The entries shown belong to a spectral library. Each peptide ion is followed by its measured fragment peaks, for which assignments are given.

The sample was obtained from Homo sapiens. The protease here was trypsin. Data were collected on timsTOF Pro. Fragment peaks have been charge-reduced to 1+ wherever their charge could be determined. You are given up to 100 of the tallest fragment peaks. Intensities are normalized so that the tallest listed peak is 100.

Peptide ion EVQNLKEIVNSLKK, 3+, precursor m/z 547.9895
211.1025	6	?
219.1509	5	?
302.1619	9	?
307.6719	7	?
315.1624	8	?
325.2195	6	?
334.1454	4	?
337.1612	46	?
365.2177	6	?
368.2236	8	?
388.2831	5	?
394.1705	6	?
406.2409	9	?
408.1860	8	?
421.7223	8	?
436.2260	47	?
453.2060	20	b4-H2O
455.2635	14	VQNL internal
461.2715	18	?
466.6143	7	?
469.1828	7	?
475.3258	10	y4
482.2426	10	?
518.6434	6	?
533.2614	6	?
535.3007	51	?
542.6523	16	?
566.2977	21	b5-H2O
572.3477	8	y5-NH3
575.7825	7	?
579.5841	6	?
589.3629	74	y5
598.3419	8	?
612.2321	6	?
634.3748	5	?
634.8892	10	y11-NH3++
641.3296	74	?
644.2948	6	?
664.3460	10	?
688.4317	100	y6
690.9069	5	?
691.3925	14	?
702.4197	4	?
703.3852	6	?
749.2274	3	?
749.9340	3	?
755.3635	4	?
758.9402	6	?
769.3873	4	?
802.5242	19	?
803.9470	8	?
804.4067	12	?
806.4000	8	?
817.4302	5	?
823.4325	36	b7-H2O
836.3948	12	?
841.4468	24	b7
861.4216	6	?
863.4255	5	?
872.4095	4	?
896.4365	6	?
912.5736	3	?
930.5666	12	y8
936.5285	7	b8-H2O
942.5411	5	?
954.4523	6	?
954.5365	4	b8
968.3215	4	?
976.4598	9	?
978.4750	7	?
999.4588	7	?
1029.5896	2	?
1035.5930	3	b9-H2O
1036.5358	2	?
1039.6271	1	?
1058.6591	18	y9
1070.4618	2	?
1087.5095	4	?
1099.4517	3	?
1105.4830	8	?
1107.5038	1	?
1110.4897	9	?
1112.5096	3	?
1117.5004	1	?
1171.7281	18	y10
1276.5929	2	?
1285.7875	63	y11
1332.7308	2	?
1360.8038	6	?
1396.8292	36	y12-NH3
1413.8445	45	y12
1623.9340	31	?
1931.0339	12	?
2008.2537	5	?
Match confidence: high